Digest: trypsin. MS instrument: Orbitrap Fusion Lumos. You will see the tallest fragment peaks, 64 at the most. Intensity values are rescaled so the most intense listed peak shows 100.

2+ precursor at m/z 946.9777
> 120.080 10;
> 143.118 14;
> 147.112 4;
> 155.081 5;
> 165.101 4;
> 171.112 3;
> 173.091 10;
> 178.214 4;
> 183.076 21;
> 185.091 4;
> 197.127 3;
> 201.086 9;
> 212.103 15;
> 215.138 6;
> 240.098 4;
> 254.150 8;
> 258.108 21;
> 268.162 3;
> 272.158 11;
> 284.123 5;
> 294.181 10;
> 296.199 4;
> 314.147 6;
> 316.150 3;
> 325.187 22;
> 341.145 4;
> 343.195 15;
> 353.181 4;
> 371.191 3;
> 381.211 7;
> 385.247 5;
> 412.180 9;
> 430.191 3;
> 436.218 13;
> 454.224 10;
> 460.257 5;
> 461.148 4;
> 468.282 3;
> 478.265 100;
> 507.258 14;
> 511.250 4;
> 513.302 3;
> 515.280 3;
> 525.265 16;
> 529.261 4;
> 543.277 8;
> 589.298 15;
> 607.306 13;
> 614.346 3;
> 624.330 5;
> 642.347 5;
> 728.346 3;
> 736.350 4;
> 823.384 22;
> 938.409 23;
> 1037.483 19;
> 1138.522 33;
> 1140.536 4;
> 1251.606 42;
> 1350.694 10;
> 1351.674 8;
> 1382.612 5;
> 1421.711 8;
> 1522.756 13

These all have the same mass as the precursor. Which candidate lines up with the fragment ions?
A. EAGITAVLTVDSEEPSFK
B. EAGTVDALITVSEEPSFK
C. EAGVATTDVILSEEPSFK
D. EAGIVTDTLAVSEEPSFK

Chosen: A (EAGITAVLTVDSEEPSFK). Totals of matched b and y ions: 18 for A, 9 for B, 10 for C and 11 for D.

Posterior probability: 99%
Explained peaks: imm(F) at 120.080; internal GI-CO at 143.118; y1+ at 147.112; internal GI at 171.112; a2+ at 173.091; b2-H2O+ at 183.076; internal PS at 185.091; internal IT-H2O at 197.127; b2+ at 201.086; internal IT at 215.138; b3-H2O+ at 240.098; internal GIT-H2O at 254.150; b3+ at 258.108; internal GIT at 272.158; y2+ at 294.181; internal TVD at 316.150; a4+ at 343.195; b4-H2O+ at 353.181; b4+ at 371.191; y3+ at 381.211; b5-H2O+ at 454.224; y4-H2O+ at 460.257; internal DSEE at 461.148; y4+ at 478.265; a6+ at 515.280; b6-H2O+ at 525.265; b6+ at 543.277; y5-H2O+ at 589.298; y5+ at 607.306; a7+ at 614.346; b7-H2O+ at 624.330; b7+ at 642.347; y6+ at 736.350; y7+ at 823.384; y8+ at 938.409; y9+ at 1037.483; y10+ at 1138.522; y11+ at 1251.606; y13+ at 1421.711; y14+ at 1522.756